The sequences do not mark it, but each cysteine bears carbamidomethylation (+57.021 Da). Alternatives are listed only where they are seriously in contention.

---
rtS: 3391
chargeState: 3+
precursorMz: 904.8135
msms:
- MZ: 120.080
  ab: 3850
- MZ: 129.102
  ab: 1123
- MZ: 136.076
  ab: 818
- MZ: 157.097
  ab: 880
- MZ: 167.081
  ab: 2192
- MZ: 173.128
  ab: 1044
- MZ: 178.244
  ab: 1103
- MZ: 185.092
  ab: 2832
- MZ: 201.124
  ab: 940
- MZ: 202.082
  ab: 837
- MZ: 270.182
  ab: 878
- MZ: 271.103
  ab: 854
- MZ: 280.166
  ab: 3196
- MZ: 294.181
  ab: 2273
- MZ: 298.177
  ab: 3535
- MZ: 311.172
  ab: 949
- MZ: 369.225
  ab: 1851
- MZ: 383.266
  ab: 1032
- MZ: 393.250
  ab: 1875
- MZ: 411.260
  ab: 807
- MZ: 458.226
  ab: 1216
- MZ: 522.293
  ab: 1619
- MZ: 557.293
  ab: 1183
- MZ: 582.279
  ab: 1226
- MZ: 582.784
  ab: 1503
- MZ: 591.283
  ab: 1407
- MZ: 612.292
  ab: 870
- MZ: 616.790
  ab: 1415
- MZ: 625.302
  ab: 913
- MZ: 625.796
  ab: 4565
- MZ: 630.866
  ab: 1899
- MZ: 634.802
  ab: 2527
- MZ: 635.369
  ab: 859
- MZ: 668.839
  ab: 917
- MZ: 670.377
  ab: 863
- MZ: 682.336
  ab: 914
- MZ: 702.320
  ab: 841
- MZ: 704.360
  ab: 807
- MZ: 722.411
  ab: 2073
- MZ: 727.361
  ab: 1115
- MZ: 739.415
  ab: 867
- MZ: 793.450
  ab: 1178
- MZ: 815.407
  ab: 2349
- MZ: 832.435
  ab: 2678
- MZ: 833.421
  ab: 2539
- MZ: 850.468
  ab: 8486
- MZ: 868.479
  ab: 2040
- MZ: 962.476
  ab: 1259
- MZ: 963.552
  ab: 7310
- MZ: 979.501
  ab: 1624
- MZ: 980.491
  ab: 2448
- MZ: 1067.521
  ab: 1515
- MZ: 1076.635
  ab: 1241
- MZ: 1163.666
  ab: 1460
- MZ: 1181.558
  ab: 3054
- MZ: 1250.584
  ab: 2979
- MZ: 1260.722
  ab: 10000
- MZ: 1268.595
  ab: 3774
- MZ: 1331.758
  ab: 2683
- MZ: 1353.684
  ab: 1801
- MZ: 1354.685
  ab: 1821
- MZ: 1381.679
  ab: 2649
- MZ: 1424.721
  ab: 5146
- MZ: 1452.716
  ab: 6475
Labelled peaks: 294.181 y2 +FK | 393.250 y3 +V | 522.293 y4 +E | 722.411 y6 +SL | 793.450 y7 +A | 850.468 y8 +G | 963.552 y9 +I | 1076.635 y10 +I | 1163.666 y11 +S | 1260.722 y12 +P | 630.866 y12++ | 1331.758 y13 +A | 833.421 b7 | 980.491 b8 +F | 1067.521 b9 +S | 1181.558 b10 +N | 591.283 b10++ | 1268.595 b11 +S | 634.802 b11++ | 1381.679 b12 +L | 1452.716 b13 +A | 129.102 y1-H2O | 702.320 b6-H2O | 815.407 b7-H2O | 962.476 b8-H2O | 582.279 b10-H2O++ | 1250.584 b11-H2O | 625.796 b11-H2O++ | 682.336 b12-H2O++ | 1353.684 a12 | 1424.721 a13 | 157.097 int. PS-CO | 167.081 int. PS-H2O | 173.128 int. SL-CO | 185.092 int. PS | 201.124 int. SL | 202.082 int. SN | 280.166 int. PSI-H2O | 298.177 int. PSI | 411.260 int. PSII | 120.080 immonium F | 136.076 immonium Y | 582.784 b10-H2O++ 13C | 1354.685 a12 13C
Possible sequences: {"Q(+0.98)SSRPYLFSNSLAPSIIGASLEVFK": 0.90}
Mods: deamidation on Q1; Calculated mass: 2711.4170 Da; Bond coverage: 16 of 24; Neutral mass: 2711.419 Da; Order not shown by the fragments: Q1-L7, S20-L21, F24-K25

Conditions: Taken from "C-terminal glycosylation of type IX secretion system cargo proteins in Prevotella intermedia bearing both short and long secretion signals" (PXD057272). Source organism: Prevotella intermedia ATCC 25611 = DSM 20706. The sample: strain: ATCC 25611; medium: brain-heart infusion and tryptic soy broth with hemin, vitamin K and cysteine; time: 24 h growth. Proteins were proteolysed with trypsin. The mass spectrometer used for acquisition was Orbitrap Fusion Lumos.